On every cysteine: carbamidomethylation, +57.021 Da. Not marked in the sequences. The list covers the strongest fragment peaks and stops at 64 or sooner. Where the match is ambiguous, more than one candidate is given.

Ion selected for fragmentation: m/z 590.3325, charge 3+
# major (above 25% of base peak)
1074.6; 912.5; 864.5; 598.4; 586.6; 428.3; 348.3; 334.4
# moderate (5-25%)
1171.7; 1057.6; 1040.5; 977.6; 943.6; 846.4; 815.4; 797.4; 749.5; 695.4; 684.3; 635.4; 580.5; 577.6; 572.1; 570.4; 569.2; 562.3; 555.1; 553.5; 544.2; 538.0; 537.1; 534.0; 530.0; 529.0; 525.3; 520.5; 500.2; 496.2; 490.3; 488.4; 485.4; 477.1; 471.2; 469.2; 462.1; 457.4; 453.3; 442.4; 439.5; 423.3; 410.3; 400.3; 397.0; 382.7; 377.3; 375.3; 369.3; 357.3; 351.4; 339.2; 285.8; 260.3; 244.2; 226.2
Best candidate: GLKEGIPPLDNFLDKL, very high
Calculated mass: 1767.9771 Da
Intensity explained: 61%
Protein: Elongation factor 2-like (LOC110085931, A0A6J0UNB6)
Position in protein: 844-859
Organism: Pogona vitticeps
Observed mass: 1767.976 Da
Interpreted peaks: y2 260.3, y3 375.3, y4 488.4, y5 635.4, y6 749.5, y7 864.5, y8 977.6, y9 1074.6, y9²⁺ 538.0, y10 1171.7, y10²⁺ 586.6, b4 428.3, b5 485.4, b6 598.4, b7 695.4, b7²⁺ 348.3, b8²⁺ 397.0, b9²⁺ 453.3, y3-H2O 357.3, y7-H2O 846.4, y9-NH3 1057.6, y9-H2O²⁺ 529.0, y10-H2O²⁺ 577.6, b4-H2O 410.3, b6-H2O 580.5, a4 400.3, a6 570.4

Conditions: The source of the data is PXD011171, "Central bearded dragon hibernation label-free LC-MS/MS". Species: Pogona vitticeps. The study profiles transcriptome and proteome changes across the hibernation season in a reptile, the central bearded dragon. Brain, heart and skeletal muscle were taken from three male animals per time point; proteomics compared late hibernation with 2 months post-arousal using label-free quantification. Cleaved with trypsin. Mass spectrometer: Orbitrap Fusion Lumos. Expect fragment mass errors of up to 0.5 m/z.